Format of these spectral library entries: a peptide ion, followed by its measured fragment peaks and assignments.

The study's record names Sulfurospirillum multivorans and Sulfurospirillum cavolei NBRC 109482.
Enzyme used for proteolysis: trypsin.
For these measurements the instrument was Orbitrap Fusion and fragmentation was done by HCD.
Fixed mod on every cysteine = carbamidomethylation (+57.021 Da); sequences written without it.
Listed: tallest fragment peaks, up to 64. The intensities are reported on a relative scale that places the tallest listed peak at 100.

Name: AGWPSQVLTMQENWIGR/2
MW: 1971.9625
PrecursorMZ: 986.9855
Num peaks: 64
136.08 6
159.09 59 immonium W
173.45 11
175.12 10 y1
185.09 9 int. PS
187.09 11
202.12 9
212.10 8
230.11 8
232.14 39 y2
295.14 25 int. PSQ-H2O
311.17 8
313.15 49 int. PSQ
315.15 18 b3
315.17 6 int. SQV
316.11 13
329.18 6
345.22 16 y3
383.19 12
384.22 15
387.19 6
412.20 8 b4
412.22 48 int. PSQV
415.18 7
479.26 7
497.31 7
525.30 20 int. PSQVL
531.30 11 y4
562.25 9
599.29 7 a6
608.34 8
626.35 7 int. PSQVLT
627.29 9 b6
645.35 20 y5
664.34 18
698.36 12 a7
726.36 13 b7
774.39 22 y6
777.43 13
820.92 9 y14-H2O++
821.41 14 y14-NH3++
829.92 40 y14++
890.51 7
902.45 37 y7
922.96 11 y15++
923.46 21 b9-NH3
1033.49 52 y8
1053.57 6
1072.51 8
1105.60 12
1134.54 95 y9
1183.54 6
1200.57 11
1204.67 8
1247.62 100 y10
1297.65 10
1299.63 15
1303.74 7
1346.69 42 y11
1410.73 8
1412.72 7
1474.75 10 y12
1561.78 14 y13
1658.83 16 y14
Probability: 0.99

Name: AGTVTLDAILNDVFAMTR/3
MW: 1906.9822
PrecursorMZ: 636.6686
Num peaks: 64
110.07 3
120.08 22 immonium F
129.10 10
136.08 7
147.11 3
171.15 3
173.13 4 int. TV-CO
173.45 10
173.46 9
175.12 9 y1
185.13 3 int. AI
187.11 4
187.14 4 int. TL-CO
199.14 3
199.18 3
201.12 4 int. TV
202.08 2 int. ND-CO
209.10 3
212.10 8 b3-H2O
215.14 5 int. TL
219.11 3 int. FA
228.13 4 int. LN
230.08 7 int. ND
230.11 5 b3
259.14 5 y2-NH3
276.17 6 y2
283.18 6
300.16 8 int. LDA
311.17 6 b4-H2O
329.15 3 int. NDV
330.17 4 int. TLD
343.16 10 int. LND
390.18 3 y3-NH3
397.21 4
401.20 5 int. TLDA
407.21 16 y3
412.22 5 b5-H2O
478.24 35 y4
496.28 3
507.29 4
514.29 3
523.82 4
525.30 6 b6-H2O
622.32 3
625.31 100 y5
640.33 5 b7-H2O
658.34 4 b7
693.36 5
711.37 20 b8-H2O
724.38 17 y6
729.38 9 b8
806.44 5
824.45 14 b9-H2O
839.41 19 y7
842.46 6 b9
872.96 3
937.43 3
937.53 3 b10-H2O
953.45 29 y8
1046.62 3
1049.51 3 y9-NH3
1066.54 16 y9
1179.62 3 y10
1184.62 5 b12
Probability: 0.99

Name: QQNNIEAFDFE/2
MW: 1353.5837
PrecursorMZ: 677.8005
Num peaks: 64
110.07 14
120.08 100 immonium F
129.10 26
130.09 7
136.08 17
147.11 11
148.06 23 y1
173.13 14
175.12 12
180.10 25
186.12 8
187.14 11
198.09 7
199.18 8
201.12 7
214.12 7
216.10 14
219.11 8
226.12 13
235.11 27
239.10 10
257.11 8
261.13 20
261.16 13
263.10 29
295.13 40 y2
311.17 13
322.19 11
329.18 13
334.14 13 int. AFD
338.17 15
356.18 10
374.21 11
441.25 13
442.23 11
459.26 85
468.18 13 b4-NH3
485.21 9 b4
580.28 7 b5-H2O
581.27 25 b5-NH3
582.83 18
589.33 7
598.30 10 b5
659.27 7
688.40 8
695.35 56
709.33 9 b6-H2O
727.34 12 b6
772.92 18
781.35 7 b7-NH3
787.47 7
798.38 11 b7
810.38 8
829.46 12
853.47 8
886.00 14
916.51 9
954.51 10
998.44 30
1028.60 8
1042.46 10 b9-H2O
1060.47 7 b9
1101.63 10
1164.65 47
Probability: 0.99